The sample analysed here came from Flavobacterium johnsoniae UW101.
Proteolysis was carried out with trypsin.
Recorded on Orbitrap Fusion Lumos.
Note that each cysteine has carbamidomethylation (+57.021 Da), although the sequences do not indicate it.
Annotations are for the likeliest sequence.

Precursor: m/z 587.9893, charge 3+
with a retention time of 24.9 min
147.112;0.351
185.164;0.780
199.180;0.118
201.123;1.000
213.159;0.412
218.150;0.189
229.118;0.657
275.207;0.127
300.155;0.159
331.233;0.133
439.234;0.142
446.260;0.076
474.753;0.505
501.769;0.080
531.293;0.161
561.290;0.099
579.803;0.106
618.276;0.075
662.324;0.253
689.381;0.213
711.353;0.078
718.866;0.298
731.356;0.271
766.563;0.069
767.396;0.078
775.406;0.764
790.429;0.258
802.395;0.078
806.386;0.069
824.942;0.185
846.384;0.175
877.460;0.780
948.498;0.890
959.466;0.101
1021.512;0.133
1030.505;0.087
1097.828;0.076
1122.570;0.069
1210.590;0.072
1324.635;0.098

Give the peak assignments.
- 147.11: y1
- 185.16: a2
- 213.16: b2
- 275.21: y2
- 662.32: y12^2
- 718.87: y13^2
- 775.41: y14^2
- 806.39: y7
- 824.94: y15^2
- 1021.51: y9
- 1122.57: y10

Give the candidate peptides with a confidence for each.
LVLLNSTSKEDSAEKK
Match probability: 99%
Another precursor seems to contribute: DLASTKDDLAK (2+), giving y2 218.15, b2 229.12, b3 300.16, y3 331.23, y4 446.26, y5 561.29, y6 689.38, b7 731.36, y7 790.43, b8 846.38, y8 877.46, y9 948.50, b9 959.47, b10 1030.51